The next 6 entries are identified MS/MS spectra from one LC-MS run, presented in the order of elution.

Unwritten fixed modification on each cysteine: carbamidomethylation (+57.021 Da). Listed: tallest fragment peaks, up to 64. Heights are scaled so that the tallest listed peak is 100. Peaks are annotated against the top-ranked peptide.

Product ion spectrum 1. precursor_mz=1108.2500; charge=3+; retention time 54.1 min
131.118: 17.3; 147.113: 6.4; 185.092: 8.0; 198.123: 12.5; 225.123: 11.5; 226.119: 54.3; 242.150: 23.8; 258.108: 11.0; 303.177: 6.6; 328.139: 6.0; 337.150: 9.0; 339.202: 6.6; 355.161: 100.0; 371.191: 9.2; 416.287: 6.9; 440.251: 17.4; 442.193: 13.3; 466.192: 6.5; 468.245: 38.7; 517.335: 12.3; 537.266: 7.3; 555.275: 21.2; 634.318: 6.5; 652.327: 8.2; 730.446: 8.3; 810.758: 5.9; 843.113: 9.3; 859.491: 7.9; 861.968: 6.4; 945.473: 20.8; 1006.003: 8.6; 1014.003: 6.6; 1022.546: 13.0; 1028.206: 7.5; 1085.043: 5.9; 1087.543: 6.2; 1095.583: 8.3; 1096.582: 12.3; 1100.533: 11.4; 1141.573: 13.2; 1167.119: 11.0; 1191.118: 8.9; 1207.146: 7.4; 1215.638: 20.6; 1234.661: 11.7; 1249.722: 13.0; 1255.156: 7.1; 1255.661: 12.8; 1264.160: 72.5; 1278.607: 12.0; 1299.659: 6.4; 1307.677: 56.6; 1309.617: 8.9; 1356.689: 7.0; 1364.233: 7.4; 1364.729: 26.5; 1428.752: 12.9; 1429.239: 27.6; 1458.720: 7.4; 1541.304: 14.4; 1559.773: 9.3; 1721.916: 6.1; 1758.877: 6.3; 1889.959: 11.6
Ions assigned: 147.113 y1 +K, 416.287 y4 +GLV, 517.335 y5 +T, 730.446 y7 +NV, 859.491 y8 +E, 1022.546 y9 +Y, 1249.722 y11 +KV, 1364.729 y12 +D, 1721.916 y15 +RSN, 1167.119 y21++, 1215.638 y22++ +P, 1264.160 y23++ +P, 1307.677 y24++ +S, 1364.233 y25++ +I, 1428.752 y26++ +E, 1541.304 y28++ +PQ, 242.150 b2 +LQ, 339.202 b3 +P, 1255.156 y23-H2O++, 1255.661 y23-NH3++, 225.123 b2-NH3, 1356.689 b13-NH3, 337.150 int PQE-H2O, 355.161 int PQE, 371.191 int QEI, 468.245 int PQEI, 555.275 int PQEIS, 652.327 int PQEISP
Top candidate: LQPQEISPPPTANLDRSNDKVYENVTGLVK
Certainty: 99%
Competing matches: none in contention
Calculated monoisotopic mass: 3321.7205 Da
Cleavages seen: 17 of 29
From protein: Focal adhesion kinase 1 (PTK2, Q05397)

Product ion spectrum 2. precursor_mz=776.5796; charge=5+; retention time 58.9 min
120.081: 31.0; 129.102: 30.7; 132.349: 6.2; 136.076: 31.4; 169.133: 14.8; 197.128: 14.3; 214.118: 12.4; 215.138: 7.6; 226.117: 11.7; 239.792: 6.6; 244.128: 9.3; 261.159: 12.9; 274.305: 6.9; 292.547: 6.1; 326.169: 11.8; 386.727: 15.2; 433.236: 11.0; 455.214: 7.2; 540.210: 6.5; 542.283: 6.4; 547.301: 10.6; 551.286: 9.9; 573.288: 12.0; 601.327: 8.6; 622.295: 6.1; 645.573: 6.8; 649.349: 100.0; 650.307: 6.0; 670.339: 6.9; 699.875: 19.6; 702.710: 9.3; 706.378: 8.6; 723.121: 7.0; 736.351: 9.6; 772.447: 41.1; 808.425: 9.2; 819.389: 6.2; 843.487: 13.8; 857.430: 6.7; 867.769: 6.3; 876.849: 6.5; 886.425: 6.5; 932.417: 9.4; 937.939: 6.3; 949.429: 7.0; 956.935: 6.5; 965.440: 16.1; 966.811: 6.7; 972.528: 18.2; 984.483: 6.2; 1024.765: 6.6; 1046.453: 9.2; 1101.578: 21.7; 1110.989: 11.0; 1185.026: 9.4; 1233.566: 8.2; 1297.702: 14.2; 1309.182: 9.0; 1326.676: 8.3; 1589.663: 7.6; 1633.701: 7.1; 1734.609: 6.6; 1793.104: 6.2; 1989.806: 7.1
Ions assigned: 547.301 y5, 772.447 y7 +PK, 386.727 y7++, 843.487 y8 +A, 972.528 y9 +E, 1101.578 y10 +E, 551.286 y10++, 1297.702 y12 +PV, 649.349 y12++, 433.236 y12+++, 699.875 y13++ +T, 573.288 b5, 736.351 b6 +Y, 1110.989 b19++, 542.283 y10-H2O++, 819.389 b7-CH4SO, 169.133 int PV-CO, 197.128 int PV, 215.138 int LT, 244.128 int DK, 261.159 int FL, 326.169 int PVE, 455.214 int PVEE, 120.081 F immonium, 136.076 Y immonium
Top candidate: IDKTDYM[Oxidation]VGSYGPRAEEYEFLTPVEEAPKGMLAR
Certainty: 90%
Competing matches: none in contention
Calculated monoisotopic mass: 3877.8543 Da
Cleavages seen: 10 of 33
From protein: Rho GDP-dissociation inhibitor 1 (ARHGDIA, P52565)

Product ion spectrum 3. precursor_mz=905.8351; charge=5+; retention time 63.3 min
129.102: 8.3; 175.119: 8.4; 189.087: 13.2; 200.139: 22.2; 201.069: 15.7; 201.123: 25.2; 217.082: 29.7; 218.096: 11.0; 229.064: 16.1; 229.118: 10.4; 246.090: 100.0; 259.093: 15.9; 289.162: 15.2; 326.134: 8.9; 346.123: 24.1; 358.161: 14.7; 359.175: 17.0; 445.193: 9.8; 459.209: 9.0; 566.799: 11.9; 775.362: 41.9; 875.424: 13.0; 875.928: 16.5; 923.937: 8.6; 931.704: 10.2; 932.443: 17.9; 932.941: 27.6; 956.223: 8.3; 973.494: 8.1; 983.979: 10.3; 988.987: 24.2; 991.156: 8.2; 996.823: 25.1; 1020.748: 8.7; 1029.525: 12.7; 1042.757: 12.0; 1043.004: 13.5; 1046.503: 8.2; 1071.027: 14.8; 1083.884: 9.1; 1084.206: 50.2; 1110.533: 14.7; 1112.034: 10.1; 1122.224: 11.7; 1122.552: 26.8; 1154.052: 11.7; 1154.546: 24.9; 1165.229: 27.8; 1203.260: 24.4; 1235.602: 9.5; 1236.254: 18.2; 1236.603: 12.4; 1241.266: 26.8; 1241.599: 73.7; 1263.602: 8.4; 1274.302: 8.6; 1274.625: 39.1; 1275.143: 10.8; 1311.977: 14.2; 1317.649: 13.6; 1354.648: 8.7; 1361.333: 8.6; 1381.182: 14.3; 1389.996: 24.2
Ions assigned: 175.119 y1 +R, 289.162 y2 +N, 566.799 y10++, 775.362 y13++ +CQE, 875.424 y15++ +SI, 932.443 y16++ +N, 988.987 y17++ +I, 1046.503 y18++ +D, 1110.533 y20++ +GA, 1154.052 y21++ +S, 1274.625 y23++ +KI, 1029.525 y28+++, 1083.884 y29+++ +Y, 1122.224 y30+++ +D, 1165.229 y31+++ +E, 1241.266 y33+++ +DL, 1274.302 y34+++ +V, 246.090 b2 +MN, 359.175 b3 +L, 923.937 y16-NH3++, 229.064 b2-NH3, 218.096 a2, 346.123 int SEE, 358.161 int EEV, 445.193 int SEEV, 459.209 int LSEE, 875.928 y15++ isotope, 932.941 y16++ isotope, 1122.552 y30+++ isotope, 1154.546 y21++ isotope, 1241.599 y33+++ isotope
Top candidate: MNLSEEVDLEDYVARPDKISGADINSICQESGMLAVRENR at M+1
Certainty: 90%
Competing matches: none in contention
Calculated monoisotopic mass: 4523.1367 Da
Cleavages seen: 19 of 39
From protein: 26S proteasome regulatory subunit 6B (PSMC4, P43686)

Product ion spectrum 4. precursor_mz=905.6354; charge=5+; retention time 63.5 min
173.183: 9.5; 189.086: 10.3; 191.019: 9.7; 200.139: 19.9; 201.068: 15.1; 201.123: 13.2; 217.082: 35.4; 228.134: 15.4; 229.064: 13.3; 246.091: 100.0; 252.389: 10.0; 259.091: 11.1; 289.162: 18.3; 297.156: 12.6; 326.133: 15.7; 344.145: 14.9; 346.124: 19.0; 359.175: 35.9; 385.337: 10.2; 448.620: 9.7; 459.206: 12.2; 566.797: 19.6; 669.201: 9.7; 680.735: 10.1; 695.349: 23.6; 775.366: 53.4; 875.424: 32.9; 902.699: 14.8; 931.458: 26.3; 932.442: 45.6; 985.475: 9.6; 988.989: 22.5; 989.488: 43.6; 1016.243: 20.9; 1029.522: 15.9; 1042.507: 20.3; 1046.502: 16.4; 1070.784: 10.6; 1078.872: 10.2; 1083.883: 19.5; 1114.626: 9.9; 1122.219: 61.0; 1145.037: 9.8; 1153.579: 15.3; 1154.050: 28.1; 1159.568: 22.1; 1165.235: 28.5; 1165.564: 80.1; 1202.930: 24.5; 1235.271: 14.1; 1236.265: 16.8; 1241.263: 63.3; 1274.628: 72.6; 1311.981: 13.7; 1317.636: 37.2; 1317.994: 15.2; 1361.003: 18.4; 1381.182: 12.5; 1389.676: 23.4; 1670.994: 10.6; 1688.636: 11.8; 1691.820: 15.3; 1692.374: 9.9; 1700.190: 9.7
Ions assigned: 289.162 y2 +NR, 566.797 y10++, 1389.676 y12 +QE, 695.349 y12++, 775.366 y13++ +C, 875.424 y15++ +SI, 932.442 y16++ +N, 988.989 y17++ +I, 1046.502 y18++ +D, 1154.050 y21++ +SGA, 1274.628 y23++ +KI, 1029.522 y28+++, 1083.883 y29+++ +Y, 1122.219 y30+++ +D, 1165.235 y31+++ +E, 1202.930 y32+++ +L, 1241.263 y33+++ +D, 246.091 b2 +MN, 359.175 b3 +L, 1317.636 b36+++, 1145.037 y21-H2O++, 229.064 b2-NH3, 189.086 int SE-CO, 200.139 int NL-CO, 201.123 int LS, 217.082 int SE, 228.134 int NL, 259.091 int EE, 326.133 int EVD-H2O, 344.145 int EVD, 346.124 int SEE, 459.206 int LSEE, 989.488 y17++ isotope, 1165.564 y31+++ isotope
Top candidate: MNLSEEVDLEDYVARPDKISGADINSICQESGMLAVRENR
Certainty: 90%
Competing matches: none in contention
Calculated monoisotopic mass: 4523.1367 Da
Cleavages seen: 19 of 39
From protein: 26S proteasome regulatory subunit 6B (PSMC4, P43686)

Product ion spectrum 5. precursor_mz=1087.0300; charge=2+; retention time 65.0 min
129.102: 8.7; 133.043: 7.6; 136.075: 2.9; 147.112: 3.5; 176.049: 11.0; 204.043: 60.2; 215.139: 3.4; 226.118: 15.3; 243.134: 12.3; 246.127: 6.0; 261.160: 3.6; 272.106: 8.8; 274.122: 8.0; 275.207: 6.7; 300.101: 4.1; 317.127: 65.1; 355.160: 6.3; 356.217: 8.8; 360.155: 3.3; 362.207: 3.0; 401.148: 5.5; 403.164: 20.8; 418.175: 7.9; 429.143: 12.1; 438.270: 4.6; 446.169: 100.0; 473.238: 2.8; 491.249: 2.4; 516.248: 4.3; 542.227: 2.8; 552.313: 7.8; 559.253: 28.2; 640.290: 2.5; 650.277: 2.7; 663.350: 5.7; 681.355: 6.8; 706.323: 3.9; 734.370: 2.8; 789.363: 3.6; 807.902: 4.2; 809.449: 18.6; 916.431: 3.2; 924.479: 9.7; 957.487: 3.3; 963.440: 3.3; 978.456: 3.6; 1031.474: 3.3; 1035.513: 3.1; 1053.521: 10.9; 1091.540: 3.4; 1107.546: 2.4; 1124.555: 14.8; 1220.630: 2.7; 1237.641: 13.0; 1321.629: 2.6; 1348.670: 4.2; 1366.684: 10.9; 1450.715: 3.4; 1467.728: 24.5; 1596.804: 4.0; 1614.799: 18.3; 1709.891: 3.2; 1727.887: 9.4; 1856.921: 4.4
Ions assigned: 147.112 y1 +K, 275.207 y2 +K, 438.270 y3 +Y, 552.313 y4 +N, 681.355 y5 +E, 809.449 y6 +K, 924.479 y7 +D, 1053.521 y8 +E, 1124.555 y9 +A, 1237.641 y10 +L, 1366.684 y11 +E, 1467.728 y12 +T, 734.370 y12++, 1614.799 y13 +F, 807.902 y13++, 1727.887 y14 +L, 1856.921 y15 +E, 204.043 b1 +[Carbamyl]-C, 317.127 b2 +L, 446.169 b3 +E, 559.253 b4 +L, 706.323 b5 +F, 129.102 y1-H2O, 663.350 y5-H2O, 1035.513 y8-H2O, 1348.670 y11-H2O, 1450.715 y12-NH3, 789.363 b6-H2O, 176.049 a1, 418.175 a3, 215.139 int LE-CO, 243.134 int LE, 261.160 int LF, 356.217 int LEL, 362.207 int LFT, 491.249 int ELFT, 133.043 C(cam) immonium, 136.075 Y immonium
Top candidate: [Carbamyl]-CLELFTELAEDKENYKK
Certainty: 99%
Competing matches: none in contention
Calculated monoisotopic mass: 2172.0409 Da
Cleavages seen: 16 of 16
From protein: Heat shock protein HSP 90-alpha (HSP90AA1, P07900)

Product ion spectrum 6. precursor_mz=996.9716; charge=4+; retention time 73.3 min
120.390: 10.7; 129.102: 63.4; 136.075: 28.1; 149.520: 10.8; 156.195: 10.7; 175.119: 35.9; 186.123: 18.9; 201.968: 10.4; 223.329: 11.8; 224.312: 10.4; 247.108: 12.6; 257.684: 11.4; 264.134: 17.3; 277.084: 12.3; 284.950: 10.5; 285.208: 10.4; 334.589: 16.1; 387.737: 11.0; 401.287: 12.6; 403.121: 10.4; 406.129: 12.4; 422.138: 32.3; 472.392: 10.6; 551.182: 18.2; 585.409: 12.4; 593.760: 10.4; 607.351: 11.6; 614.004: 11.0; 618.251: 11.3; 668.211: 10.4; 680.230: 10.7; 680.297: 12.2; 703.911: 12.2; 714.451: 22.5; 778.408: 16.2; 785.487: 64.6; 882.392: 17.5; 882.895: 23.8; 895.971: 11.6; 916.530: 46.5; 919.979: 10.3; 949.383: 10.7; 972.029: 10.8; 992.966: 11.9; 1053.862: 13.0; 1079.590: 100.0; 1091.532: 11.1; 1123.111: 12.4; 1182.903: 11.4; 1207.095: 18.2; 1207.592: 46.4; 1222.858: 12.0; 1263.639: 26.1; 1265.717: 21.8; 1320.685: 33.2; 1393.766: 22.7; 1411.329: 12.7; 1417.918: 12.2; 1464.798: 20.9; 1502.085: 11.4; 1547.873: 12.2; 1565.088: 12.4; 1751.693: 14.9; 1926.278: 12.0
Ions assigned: 175.119 y1 +R, 401.287 y3 +LL, 585.409 y5 +AL, 714.451 y6 +E, 785.487 y7 +A, 916.530 y8 +M, 1079.590 y9 +Y, 1393.766 y12 +EGK, 1464.798 y13 +A, 1207.095 y21++, 1263.639 y22++ +I, 1053.862 y27+++, 1182.903 y30+++ +EEE, 422.138 b3-NH3, 551.182 b4-NH3, 680.230 b5-NH3, 264.134 a2, 186.123 int GK, 277.084 int M[Oxidation]E, 406.129 int M[Oxidation]EE, 136.075 Y immonium, 1207.592 y21++ isotope
Top candidate: QYM[Oxidation]EEENYDKIISECSKEIDAEGKYMAEALLLR
Certainty: 90%
Competing matches: none in contention
Calculated monoisotopic mass: 3983.8479 Da
Cleavages seen: 13 of 32
From protein: Mitochondrial import receptor subunit TOM70 (TOMM70, O94826)

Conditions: The sample under study is from Homo sapiens. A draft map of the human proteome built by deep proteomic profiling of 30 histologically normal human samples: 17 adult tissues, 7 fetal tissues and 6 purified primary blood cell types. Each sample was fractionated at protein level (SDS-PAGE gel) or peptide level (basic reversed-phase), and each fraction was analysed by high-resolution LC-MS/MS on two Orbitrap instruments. Recorded for this sample: clinical group: histologically normal; time: fetal; material: ovary; extract: basic reversed-phase peptide fractionation; method: basic reversed-phase fractionation, LTQ Orbitrap Elite; fraction: 24. Proteins were cut into peptides with trypsin. Ion dissociation was performed by HCD.